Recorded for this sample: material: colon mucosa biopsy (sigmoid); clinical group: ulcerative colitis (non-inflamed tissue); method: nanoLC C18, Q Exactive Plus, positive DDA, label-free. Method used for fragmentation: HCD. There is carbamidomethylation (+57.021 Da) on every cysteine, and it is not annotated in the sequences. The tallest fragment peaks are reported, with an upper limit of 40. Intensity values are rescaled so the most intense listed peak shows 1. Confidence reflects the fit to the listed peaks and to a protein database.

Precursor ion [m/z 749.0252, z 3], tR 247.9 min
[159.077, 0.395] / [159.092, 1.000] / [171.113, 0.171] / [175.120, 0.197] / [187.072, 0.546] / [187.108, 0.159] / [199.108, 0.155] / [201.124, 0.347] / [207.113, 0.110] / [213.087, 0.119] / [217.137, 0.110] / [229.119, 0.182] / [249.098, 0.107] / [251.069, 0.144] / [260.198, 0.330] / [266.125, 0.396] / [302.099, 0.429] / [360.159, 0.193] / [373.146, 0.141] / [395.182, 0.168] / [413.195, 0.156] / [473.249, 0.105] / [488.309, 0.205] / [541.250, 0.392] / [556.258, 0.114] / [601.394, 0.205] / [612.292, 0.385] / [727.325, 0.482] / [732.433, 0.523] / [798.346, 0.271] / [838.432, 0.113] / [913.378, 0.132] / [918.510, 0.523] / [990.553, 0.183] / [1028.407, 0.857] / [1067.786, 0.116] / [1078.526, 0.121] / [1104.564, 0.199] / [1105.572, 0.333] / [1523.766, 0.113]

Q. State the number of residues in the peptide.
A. It contains 19 residues.

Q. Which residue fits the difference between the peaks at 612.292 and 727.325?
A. Peak-to-peak difference 115.033; matches aspartate (D), residue mass 115.027.

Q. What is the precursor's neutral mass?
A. 2244.054 Da, where the mass equals 3 times (m/z − 1.00728).

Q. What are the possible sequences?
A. {"HQFQADADDIDAWMLDILK": "99%"}

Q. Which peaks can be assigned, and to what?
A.
159.077 internal AD-CO
159.092 imm W
187.072 internal AD
201.124 internal DI-CO
229.119 internal DI
249.098 b2-NH3
260.198 y2
266.125 b2
302.099 internal DAD
360.159 internal MLD
395.182 b3-H2O
413.195 b3
488.309 y4
541.250 b4
601.394 y5
612.292 b5
727.325 b6
732.433 y6
798.346 b7
913.378 b8
918.510 y7
1028.407 b9
1104.564 y9

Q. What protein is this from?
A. Spectrin beta chain, non-erythrocytic 1 (SPTBN1, Q01082), residues 747 to 765.